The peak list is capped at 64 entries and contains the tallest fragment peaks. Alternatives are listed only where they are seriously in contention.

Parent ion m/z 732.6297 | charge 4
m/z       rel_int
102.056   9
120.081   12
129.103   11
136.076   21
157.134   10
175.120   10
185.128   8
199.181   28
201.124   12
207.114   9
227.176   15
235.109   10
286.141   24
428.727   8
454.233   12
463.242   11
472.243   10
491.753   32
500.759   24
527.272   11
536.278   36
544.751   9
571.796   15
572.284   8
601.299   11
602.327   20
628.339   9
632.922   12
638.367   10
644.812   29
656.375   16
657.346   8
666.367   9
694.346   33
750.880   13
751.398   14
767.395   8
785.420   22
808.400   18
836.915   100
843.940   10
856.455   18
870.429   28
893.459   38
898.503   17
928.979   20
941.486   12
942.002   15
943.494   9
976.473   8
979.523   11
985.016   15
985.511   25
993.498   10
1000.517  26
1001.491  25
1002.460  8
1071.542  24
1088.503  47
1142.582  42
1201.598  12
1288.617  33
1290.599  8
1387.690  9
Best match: EGTRLVEASGAALGDIVSISMHMGEQIR
Posterior probability: 99%
Competing matches: -
Modified residues: none
Theoretical neutral mass: 2926.4641 Da
Precursor mass error: +8.7 ppm
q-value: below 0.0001
Measured neutral mass: 2926.490 Da
Residues the ladder does not order: E1-V6, S20-M21, H22-M23, G24-I27
Interpreted peaks:
a1	102.056
AL-CO internal	157.134
y1	175.120
AL internal	185.128
SI internal	201.124
LGD internal	286.141
b8^2+	428.727
b9-H2O^2+	463.242
b9^2+	472.243
b10-H2O^2+	491.753
b10^2+	500.759
b11-H2O^2+	527.272
b11^2+	536.278
y9^2+	544.751
b12^2+	571.796
y10^2+	601.299
y5	602.327
b13^2+	628.339
b6-H2O	638.367
y11^2+	644.812
b6	656.375
y12^2+	694.346
y13^2+	750.880
b7	785.420
y14^2+	808.400
y15^2+	836.915
b8	856.455
y7	870.429
y16^2+	893.459
y17^2+	928.979
b9	943.494
b10	1000.517
b11	1071.542
y9	1088.503
b12	1142.582
y10	1201.598
y11	1288.617
y12	1387.690

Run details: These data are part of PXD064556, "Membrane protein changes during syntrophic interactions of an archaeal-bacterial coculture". The study's record names Nitratidesulfovibrio vulgaris str. Hildenborough and Methanococcus maripaludis S2. Experimental condition: material: whole cells; medium: CCMA medium, anaerobic, 37 °C; time: stationary phase. Digestion: trypsin. The fragmentation method was HCD, and the measurements were made on Orbitrap Exploris 480.